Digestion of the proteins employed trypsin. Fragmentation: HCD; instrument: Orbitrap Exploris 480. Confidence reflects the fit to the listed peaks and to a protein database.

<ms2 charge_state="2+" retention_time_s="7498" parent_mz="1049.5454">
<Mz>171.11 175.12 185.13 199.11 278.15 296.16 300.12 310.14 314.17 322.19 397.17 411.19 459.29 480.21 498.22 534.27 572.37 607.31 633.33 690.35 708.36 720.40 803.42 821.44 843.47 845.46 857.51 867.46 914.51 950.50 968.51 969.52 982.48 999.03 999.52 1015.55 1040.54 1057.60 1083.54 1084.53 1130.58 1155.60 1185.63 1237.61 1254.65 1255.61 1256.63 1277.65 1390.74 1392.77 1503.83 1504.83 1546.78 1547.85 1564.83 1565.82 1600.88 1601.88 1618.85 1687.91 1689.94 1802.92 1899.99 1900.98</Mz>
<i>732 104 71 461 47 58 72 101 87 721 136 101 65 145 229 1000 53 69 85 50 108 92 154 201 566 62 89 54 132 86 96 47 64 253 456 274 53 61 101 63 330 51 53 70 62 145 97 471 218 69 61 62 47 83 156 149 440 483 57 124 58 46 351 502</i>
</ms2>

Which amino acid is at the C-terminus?
R = arginine.

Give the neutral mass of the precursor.
Neutral mass = 2 × (m/z − 1.00728) = 2097.076 Da.

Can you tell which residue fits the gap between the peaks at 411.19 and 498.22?
Peak-to-peak difference 87.03; matches serine (S), residue mass 87.03.

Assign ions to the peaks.
a2 (171.11); y1 (175.12); b2 (199.11); b3-H2O (278.15); b3 (296.16); internal PDS (300.12); internal PPD (310.14); y2 (322.19); internal PPDS (397.17); b4 (411.19); b5-H2O (480.21); b5 (498.22); y4 (534.27); internal PPDSPL (607.31); y5 (633.33); b7-H2O (690.35); b7 (708.36); b8-H2O (803.42); b8 (821.44); y7 (843.47); y8 (914.51); y17++ (950.50); b9 (968.51); y18++ (999.03); y18++ isotope (999.52); y9 (1015.55); prec-H2O++ (1040.54); b10 (1083.54); y10 (1130.58); b12-H2O (1237.61); b12 (1255.61); y11 (1277.65); y12 (1390.74); y13 (1503.83); y13 isotope (1504.83); b15 (1564.83); y14 (1600.88); y14 isotope (1601.88); y15 (1687.91); y16 (1802.92); y17 (1899.99); y17 isotope (1900.98)

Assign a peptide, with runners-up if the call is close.
TPPDSPLLFDTAPLVPDFR
Probability: 99%
Lower-ranked matches: none in contention

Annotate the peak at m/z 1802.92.
m/z 1802.92: y16, the last 16 residues (DSPLLFDTAPLVPDFR), charge 1+.

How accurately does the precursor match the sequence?
m/z (calc) = 1049.5464; error = -1.0 ppm.